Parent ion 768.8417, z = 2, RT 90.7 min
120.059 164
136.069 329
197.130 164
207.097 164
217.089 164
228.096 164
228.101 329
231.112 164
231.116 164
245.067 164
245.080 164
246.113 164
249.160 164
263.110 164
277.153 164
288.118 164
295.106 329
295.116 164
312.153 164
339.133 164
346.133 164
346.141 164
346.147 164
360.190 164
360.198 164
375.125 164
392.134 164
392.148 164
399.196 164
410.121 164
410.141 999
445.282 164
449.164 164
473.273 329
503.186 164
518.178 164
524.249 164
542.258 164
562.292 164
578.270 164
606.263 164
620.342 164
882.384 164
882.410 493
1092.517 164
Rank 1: M[+15.9949]FDPVYLFDEGST
ID confidence: tentative
Neutral mass: 1535.669 Da
Interpreted peaks: 207.097 y2, 231.112 b2-CH4SO, 295.106 b2, 346.141 b3-CH4SO, 360.190 internal PVY, 392.134 b3-H2O, 392.148 internal FDE, 410.141 b3, 578.270 a5, 606.263 b5, 620.342 internal PVYLF, 882.410 b7

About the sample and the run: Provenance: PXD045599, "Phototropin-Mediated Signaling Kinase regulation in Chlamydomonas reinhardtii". Species: Chlamydomonas reinhardtii. Cleavage enzyme: trypsin. Measured on TripleTOF 5600.